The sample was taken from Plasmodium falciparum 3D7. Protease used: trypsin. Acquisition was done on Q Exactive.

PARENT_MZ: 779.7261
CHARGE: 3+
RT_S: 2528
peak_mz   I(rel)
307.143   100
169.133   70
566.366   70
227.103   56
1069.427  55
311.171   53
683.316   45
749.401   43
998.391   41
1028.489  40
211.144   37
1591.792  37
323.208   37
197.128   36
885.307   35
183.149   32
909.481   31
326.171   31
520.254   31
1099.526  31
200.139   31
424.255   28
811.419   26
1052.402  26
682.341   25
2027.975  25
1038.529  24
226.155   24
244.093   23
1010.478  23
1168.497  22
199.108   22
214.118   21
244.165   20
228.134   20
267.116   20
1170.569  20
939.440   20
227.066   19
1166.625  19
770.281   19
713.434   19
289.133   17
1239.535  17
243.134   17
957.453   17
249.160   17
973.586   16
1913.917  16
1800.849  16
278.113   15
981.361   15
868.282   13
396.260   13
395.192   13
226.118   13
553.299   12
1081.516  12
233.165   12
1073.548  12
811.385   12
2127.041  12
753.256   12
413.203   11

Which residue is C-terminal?
The residue is lysine (K).

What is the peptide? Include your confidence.
IPVNIEENFDKELLYNVC[+57.0215]K [90%]

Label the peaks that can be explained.
183.149 → a_2
211.144 → b_2
289.133 → y_2-H2O
307.143 → y_2
311.171 → PVN internal
396.260 → a_4
424.255 → b_4
520.254 → y_4
553.299 → PVNIE internal
682.341 → PVNIEE internal
683.316 → y_5
1038.529 → y_8
1166.625 → y_9
1800.849 → y_14
1913.917 → y_15
2027.975 → y_16
2127.041 → y_17

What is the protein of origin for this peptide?
T-complex protein 1 subunit zeta (PF3D7_0608700, C6KST5), residues 139 to 157.

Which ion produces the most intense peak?
m/z 307.143 represents y_2, namely the last 2 residues (CK), charge 1+.

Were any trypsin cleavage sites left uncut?
1, namely after K11.